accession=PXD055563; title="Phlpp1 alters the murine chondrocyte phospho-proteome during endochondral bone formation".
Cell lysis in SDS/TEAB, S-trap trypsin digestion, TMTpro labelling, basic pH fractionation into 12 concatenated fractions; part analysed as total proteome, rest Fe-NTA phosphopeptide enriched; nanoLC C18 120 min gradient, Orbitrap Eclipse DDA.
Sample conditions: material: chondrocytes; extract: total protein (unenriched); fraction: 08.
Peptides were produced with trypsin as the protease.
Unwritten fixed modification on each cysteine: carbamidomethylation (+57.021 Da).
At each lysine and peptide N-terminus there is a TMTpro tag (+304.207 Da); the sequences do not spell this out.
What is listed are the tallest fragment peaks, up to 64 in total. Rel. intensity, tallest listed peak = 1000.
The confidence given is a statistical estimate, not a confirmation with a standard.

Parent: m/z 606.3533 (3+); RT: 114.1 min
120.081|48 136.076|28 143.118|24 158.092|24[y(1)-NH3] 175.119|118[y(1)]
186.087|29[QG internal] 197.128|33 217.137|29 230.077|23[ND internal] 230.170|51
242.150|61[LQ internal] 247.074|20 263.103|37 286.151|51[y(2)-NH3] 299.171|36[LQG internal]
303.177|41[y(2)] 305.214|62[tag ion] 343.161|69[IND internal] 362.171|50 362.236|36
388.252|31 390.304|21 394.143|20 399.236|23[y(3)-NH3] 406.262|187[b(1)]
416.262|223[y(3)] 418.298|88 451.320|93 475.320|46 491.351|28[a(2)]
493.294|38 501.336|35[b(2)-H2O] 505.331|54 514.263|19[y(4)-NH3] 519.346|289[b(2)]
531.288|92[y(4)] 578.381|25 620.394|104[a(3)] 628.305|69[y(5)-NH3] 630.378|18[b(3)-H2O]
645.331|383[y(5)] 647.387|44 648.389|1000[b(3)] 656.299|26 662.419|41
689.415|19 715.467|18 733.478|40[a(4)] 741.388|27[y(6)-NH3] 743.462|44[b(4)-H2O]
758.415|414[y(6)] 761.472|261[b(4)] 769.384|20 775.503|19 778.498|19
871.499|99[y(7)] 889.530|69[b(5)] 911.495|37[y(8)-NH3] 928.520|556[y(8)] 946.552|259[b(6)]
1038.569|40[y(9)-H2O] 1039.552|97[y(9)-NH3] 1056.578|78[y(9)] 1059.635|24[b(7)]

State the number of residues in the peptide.
A total of 13 residues.

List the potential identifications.
* TLELQGLINDLQR | secure, 99%